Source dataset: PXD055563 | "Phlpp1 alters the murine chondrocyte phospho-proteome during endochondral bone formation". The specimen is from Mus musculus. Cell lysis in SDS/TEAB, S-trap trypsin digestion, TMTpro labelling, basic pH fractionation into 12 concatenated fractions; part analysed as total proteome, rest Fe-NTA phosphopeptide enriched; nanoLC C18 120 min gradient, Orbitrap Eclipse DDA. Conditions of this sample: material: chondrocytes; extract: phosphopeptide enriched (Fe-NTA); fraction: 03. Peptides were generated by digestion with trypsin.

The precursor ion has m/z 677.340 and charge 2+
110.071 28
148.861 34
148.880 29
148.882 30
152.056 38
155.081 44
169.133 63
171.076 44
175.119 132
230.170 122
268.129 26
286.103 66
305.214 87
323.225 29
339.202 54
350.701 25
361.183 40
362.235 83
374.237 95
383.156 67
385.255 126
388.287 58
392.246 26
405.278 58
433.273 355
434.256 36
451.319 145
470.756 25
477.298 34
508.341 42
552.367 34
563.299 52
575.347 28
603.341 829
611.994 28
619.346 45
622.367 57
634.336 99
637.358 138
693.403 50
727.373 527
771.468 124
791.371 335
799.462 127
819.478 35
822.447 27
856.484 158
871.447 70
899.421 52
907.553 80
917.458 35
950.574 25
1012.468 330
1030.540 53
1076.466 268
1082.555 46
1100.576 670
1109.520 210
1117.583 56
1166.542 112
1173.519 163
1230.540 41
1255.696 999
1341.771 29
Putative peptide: [+304.2071]-EEAPAS[+79.9663]PLR - low
Precursor neutral mass: 1352.665 Da
Identified fragments: 175.119 y1 | 305.214 tag ion | 385.255 y3 | 434.256 b1 | 563.299 b2 | 622.367 y6-H3PO4 | 634.336 b3 | 693.403 y7-H3PO4 | 822.447 y8-H3PO4 | 871.447 b6-H3PO4